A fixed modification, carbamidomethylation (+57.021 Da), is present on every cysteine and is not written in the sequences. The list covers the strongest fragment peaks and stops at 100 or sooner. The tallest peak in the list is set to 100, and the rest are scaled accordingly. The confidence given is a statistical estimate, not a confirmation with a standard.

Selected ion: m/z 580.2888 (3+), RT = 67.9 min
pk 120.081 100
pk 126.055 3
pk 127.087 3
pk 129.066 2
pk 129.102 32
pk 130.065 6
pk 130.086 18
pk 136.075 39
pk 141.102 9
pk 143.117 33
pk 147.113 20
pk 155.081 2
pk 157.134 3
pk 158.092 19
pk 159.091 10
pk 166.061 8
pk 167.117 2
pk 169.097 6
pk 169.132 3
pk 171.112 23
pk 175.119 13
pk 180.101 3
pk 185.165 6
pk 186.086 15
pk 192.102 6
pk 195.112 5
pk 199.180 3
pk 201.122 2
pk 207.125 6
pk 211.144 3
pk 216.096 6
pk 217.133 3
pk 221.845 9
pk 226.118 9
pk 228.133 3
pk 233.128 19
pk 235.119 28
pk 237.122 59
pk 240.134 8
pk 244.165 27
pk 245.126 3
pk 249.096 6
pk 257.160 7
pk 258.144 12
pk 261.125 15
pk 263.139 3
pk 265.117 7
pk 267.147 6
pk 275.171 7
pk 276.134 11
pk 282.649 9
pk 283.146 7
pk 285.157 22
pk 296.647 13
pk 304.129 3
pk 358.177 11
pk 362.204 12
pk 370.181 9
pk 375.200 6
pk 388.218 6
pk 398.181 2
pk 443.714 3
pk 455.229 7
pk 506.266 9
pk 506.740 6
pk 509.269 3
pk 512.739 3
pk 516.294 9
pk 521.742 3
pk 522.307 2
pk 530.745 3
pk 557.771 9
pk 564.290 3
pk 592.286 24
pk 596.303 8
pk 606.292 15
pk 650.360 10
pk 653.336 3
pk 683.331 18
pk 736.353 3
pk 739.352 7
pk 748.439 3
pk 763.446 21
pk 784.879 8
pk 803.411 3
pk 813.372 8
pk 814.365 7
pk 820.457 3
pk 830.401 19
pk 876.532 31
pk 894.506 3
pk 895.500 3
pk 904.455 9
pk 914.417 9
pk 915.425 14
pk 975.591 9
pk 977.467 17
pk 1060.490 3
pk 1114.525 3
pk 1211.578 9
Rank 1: VAPPYPHFFSSFSQK [firm]
Mass error: -4.0 ppm | Matched intensity: 44% | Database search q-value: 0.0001 | Organism: Mus musculus | Measured neutral mass: 1737.845 Da
Annotation: 147.113 (y1) | 275.171 (y2) | 362.204 (y3) | 509.269 (y4) | 596.303 (y5) | 683.331 (y6) | 830.401 (y7) | 977.467 (y8) | 1114.525 (y9) | 557.771 (y9++) | 1211.578 (y10) | 606.292 (y10++) | 736.353 (y12++) | 784.879 (y13++) | 171.112 (b2) | 455.229 (b8++) | 129.102 (y1-H2O) | 130.086 (y1-NH3) | 257.160 (y2-H2O) | 258.144 (y2-NH3) | 813.372 (y7-NH3) | 143.117 (a2) | 358.177 (internal PPY) | 398.181 (internal YPH) | 592.286 (internal PPYPH) | 739.352 (internal PPYPHF) | 120.081 (Imm-F) | 136.075 (Imm-Y)

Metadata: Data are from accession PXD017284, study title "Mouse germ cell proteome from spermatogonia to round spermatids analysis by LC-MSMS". Species of origin: Mus musculus. Proteins were proteolysed with trypsin. Precursors were fragmented using HCD; instrument: Q Exactive HF.